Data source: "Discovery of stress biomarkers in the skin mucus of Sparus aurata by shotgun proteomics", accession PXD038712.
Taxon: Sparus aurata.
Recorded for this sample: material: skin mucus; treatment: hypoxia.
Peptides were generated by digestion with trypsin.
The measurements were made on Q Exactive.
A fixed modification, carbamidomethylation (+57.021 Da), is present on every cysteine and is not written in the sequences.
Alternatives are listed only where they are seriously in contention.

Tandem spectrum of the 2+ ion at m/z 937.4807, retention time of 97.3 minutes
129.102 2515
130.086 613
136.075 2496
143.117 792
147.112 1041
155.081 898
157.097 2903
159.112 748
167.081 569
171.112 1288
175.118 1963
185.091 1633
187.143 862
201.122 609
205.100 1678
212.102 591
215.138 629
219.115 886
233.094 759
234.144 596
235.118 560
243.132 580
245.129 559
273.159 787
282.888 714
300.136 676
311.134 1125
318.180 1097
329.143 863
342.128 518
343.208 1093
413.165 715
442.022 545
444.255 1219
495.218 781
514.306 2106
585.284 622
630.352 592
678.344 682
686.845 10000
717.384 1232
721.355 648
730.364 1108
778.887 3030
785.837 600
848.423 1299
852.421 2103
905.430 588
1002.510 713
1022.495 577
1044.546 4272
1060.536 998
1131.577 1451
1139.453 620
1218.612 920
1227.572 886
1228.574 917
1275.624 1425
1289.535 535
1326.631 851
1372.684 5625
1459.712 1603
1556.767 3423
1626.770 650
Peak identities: y1 at 175.118 | y3 at 343.208 | y4 at 444.255 | y6 at 630.352 | y7 at 717.384 | y8 at 848.423 | y10 at 1044.546 | y11 at 1131.577 | y12 at 1218.612 | y13 at 1275.624 | y14 at 1372.684 | y14++ at 686.845 | y15 at 1459.712 | y15++ at 730.364 | y16 at 1556.767 | y16++ at 778.887 | y17++ at 852.421 | b2 at 171.112 | b3 at 318.180 | y15-H2O++ at 721.355 | a2 at 143.117 | internal PG at 155.081 | internal PS-CO at 157.097 | internal PS-H2O at 167.081 | internal PS at 185.091 | internal VT at 201.122 | internal FP at 245.129 | internal SPGS at 329.143
Potential peptides:
#1 VAFPSPGSSPVMSSVTPAR	near certain, 99%
Modified residues: none
Elemental formula: C82H132N22O26S
Bonds covered: 14 of 18
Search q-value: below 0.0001
Source protein: Nuclear pore complex protein (NUP107, A0A671YE22)
Neutral mass: 1872.947 Da